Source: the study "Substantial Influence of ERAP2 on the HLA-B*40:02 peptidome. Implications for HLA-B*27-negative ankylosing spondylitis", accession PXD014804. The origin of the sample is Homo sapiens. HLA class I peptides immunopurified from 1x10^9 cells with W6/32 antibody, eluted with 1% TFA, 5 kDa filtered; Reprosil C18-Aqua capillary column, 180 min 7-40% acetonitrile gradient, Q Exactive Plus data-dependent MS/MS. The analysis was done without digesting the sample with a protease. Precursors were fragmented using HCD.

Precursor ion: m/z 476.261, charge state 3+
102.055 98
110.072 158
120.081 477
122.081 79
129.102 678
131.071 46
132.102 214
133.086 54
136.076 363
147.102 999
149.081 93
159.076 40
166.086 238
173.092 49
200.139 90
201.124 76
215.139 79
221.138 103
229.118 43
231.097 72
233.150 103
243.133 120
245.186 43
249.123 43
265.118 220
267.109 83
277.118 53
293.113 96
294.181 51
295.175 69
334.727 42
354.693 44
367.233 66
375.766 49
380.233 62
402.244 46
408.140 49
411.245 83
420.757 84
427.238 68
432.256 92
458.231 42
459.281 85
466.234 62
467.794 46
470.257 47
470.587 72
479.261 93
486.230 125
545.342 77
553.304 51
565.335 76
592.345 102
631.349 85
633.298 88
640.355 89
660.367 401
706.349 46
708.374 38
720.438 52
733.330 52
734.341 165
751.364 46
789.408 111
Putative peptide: REAEFTKSIAKF
Confidence: 99%
Also possible: none in contention
Mods: none
Elemental formula: C65H103N17O19
Monoisotopic mass: 1425.7616 Da
Matched intensity: 21%
Cleavages seen: 6 of 11
Taxon: Homo sapiens
Order taken from the database: R1-E4, S8-A10
Explained peaks:
ion	m/z
imm. E	102.055
imm. F	120.081
y1	166.086
y2	294.181
b8-H2O^2	466.234
precursor-H2O^3	470.257
precursor-NH3^3	470.587
b4	486.230
y5	565.335
b11^2	631.349
b5	633.298
a6	706.349
b6	734.341
Likely also present: YEDISRGL (2+, m/z 476.74): y1 132.102, b2 293.113, b3 408.140, y4 432.256, y5 545.342, y6 660.367, y7 789.408